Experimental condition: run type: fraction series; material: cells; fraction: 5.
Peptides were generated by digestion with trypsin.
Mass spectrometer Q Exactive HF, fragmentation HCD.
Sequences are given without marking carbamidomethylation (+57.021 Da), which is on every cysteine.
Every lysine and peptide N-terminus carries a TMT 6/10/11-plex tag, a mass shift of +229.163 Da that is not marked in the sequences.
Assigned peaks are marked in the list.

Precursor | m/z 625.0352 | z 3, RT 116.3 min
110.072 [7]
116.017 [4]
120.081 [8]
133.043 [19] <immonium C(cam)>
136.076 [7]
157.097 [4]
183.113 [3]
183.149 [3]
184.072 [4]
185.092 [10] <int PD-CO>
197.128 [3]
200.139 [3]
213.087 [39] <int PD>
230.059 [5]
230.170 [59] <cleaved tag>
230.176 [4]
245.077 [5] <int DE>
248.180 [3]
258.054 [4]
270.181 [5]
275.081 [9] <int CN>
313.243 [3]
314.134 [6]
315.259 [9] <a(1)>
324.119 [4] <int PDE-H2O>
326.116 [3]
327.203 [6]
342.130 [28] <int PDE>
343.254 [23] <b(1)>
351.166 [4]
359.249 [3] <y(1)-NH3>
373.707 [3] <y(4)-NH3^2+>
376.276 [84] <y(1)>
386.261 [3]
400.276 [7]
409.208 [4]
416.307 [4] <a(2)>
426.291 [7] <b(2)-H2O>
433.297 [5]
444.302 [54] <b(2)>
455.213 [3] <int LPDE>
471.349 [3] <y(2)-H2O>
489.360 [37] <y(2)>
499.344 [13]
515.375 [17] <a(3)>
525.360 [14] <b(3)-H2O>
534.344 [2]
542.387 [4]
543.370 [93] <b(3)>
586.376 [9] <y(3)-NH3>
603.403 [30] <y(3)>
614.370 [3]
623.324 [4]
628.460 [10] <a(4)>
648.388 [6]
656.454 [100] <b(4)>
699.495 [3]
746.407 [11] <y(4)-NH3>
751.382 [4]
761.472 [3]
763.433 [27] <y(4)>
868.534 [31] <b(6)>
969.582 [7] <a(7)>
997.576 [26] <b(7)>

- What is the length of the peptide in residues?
  Number of residues: 12.

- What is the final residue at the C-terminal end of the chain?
  Lysine, written K.

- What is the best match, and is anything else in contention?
  LTVLPDEICNLK
Confidence in the match: 0.99

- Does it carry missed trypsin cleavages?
  Zero missed sites.